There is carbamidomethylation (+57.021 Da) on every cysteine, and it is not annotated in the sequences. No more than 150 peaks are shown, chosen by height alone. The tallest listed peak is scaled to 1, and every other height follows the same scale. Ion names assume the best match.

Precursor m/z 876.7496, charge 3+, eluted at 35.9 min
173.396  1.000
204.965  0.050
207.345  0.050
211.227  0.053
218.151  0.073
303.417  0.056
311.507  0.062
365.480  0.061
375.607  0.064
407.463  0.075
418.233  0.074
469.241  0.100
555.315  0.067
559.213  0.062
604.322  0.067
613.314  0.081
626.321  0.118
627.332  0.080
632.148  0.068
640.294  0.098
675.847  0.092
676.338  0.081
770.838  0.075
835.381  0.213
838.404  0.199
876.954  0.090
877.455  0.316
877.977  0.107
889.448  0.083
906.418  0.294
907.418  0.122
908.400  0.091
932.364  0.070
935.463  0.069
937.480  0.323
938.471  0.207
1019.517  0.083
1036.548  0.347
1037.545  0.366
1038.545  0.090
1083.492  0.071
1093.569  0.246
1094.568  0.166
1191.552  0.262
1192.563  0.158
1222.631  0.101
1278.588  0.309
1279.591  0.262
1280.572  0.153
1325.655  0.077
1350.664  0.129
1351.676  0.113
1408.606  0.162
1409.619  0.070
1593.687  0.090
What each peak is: 1037.545 [b10+ isotope] | 1036.548 [b10+] | 937.480 [b9+] | 1278.588 [y12+] | 906.418 [y8+] | 1191.552 [y11+] | 1279.591 [y12+ isotope] | 1093.569 [b11+] | 835.381 [y7+] | 838.404 [b8+] | 1094.568 [b11+ isotope] | 1192.563 [y11+ isotope] | 1350.664 [b13+] | 907.418 [y8+ isotope] | 626.321 [b6+] | 1351.676 [b13+ isotope] | 469.241 [b9++] | 675.847 [b13++] | 1038.545 [b10+ 2nd isotope] | 1019.517 [y9+] | 418.233 [y4+] | 218.151 [y2+] | 604.322 [y5+]
First choice: DSGRPLPDVVGQESN[Deamidated]GLACAWQ[Deamidated]AAK [0.95]
Chemical formula: C111H174N32O40S
Theoretical neutral mass: 2627.2286 Da
Mass error: -0.6 ppm
Bond coverage: 13 of 24
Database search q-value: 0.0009
From protein: Periplasmic binding protein domain-containing protein (FEAC_28220, A0A0D8FQN3)
Residues the ladder does not order: D1-L6, P7-D8, Q12-E13, N15-G16, C19-A20, Q22-A23, A24-K25

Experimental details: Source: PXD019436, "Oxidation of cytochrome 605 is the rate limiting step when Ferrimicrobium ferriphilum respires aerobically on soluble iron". Organism(s): Ferrimicrobium acidiphilum DSM 19497. Recorded for this sample: run type: fraction series; strain: DSM 19497; material: cells; fraction: basic reverse phase fraction 08. Enzyme used for proteolysis: trypsin. Note that the data were acquired on Orbitrap Fusion with HCD fragmentation.